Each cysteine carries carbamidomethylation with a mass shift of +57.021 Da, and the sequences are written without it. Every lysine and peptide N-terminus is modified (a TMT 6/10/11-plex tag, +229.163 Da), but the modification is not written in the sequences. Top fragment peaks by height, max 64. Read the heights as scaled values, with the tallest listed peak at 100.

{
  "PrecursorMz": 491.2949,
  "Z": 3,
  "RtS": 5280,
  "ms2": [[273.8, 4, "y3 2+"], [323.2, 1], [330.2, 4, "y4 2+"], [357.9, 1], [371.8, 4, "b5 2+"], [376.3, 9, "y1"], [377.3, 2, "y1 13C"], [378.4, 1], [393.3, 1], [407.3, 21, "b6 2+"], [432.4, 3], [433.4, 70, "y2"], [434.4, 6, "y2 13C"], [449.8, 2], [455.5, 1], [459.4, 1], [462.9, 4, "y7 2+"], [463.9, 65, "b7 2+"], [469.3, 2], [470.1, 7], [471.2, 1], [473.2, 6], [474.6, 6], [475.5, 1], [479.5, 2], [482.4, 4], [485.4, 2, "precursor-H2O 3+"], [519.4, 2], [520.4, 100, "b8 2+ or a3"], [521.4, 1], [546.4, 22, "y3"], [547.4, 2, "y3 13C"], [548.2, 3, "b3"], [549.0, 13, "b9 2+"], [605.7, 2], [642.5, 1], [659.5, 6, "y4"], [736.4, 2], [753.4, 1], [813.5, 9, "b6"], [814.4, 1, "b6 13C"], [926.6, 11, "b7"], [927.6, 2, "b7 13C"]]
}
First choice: TGCPPALLGK
Chance of being right: 99%
Mods: only the fixed ones; Molecular formula: C60[13C]8H116N14[15N]2O17S; Calculated mass: 1470.8634 Da; Precursor mass error: -0.4 ppm; Bond coverage: 6 of 9; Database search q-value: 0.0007; Taxon: Homo sapiens; Observed mass: 1470.863 Da; Residues whose order the peaks leave open: T1-C3

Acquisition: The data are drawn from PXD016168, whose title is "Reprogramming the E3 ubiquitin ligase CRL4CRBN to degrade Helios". Taxon: Homo sapiens. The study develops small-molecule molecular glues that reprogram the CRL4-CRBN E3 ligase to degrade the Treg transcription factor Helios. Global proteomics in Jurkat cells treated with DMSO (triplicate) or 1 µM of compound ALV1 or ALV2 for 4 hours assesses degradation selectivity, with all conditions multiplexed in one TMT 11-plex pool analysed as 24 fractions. Experimental condition: run type: fraction series; strain: Jurkat; material: cells; health: T-cell acute lymphoblastic leukemia cell line; time: 4 hours; tmt channels: vehicle (DMSO) x3, ALV1 1 µM, ALV2 1 µM; fraction: 22. Digestion protease: trypsin. Fragmentation: CID; instrument: Orbitrap Fusion Lumos. The fragment scans are low resolution (about ±0.5 m/z).